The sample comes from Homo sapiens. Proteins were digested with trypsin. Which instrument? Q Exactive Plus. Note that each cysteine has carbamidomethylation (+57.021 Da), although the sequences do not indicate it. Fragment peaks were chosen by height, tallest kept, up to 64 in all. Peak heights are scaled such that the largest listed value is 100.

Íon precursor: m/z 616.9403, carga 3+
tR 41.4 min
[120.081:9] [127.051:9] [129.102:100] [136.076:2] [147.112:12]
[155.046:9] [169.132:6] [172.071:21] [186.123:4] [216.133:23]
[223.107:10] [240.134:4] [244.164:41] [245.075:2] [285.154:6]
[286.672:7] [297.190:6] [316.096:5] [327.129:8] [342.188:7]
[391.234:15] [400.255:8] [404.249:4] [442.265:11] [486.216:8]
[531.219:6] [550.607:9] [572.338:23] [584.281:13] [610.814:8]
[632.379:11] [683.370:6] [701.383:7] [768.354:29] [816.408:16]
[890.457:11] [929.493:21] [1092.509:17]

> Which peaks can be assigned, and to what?
129.10 y1-H2O; 244.16 y2; 768.35 y13-H3PO4^2; 216.13 b2; 1092.51 y9; 391.23 y3; 584.28 p-H3PO4^3; 147.11 y1; 632.38 y5; 890.46 y7; 120.08 F immonium; 610.81 y10^2; 531.22 b5-H3PO4; 285.15 b3-H3PO4

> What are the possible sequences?
SKS[Phospho]MDKSDEELQFPK [confident]

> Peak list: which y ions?
y1, y2, y3, y5, y7, y9 and y10.

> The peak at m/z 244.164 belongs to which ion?
At m/z 244.164: y2, corresponding to the last 2 residues (PK), charge 1+.

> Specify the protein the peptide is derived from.
Protein spire homolog 1 (SPIRE1, Q08AE8), residues 676 to 690.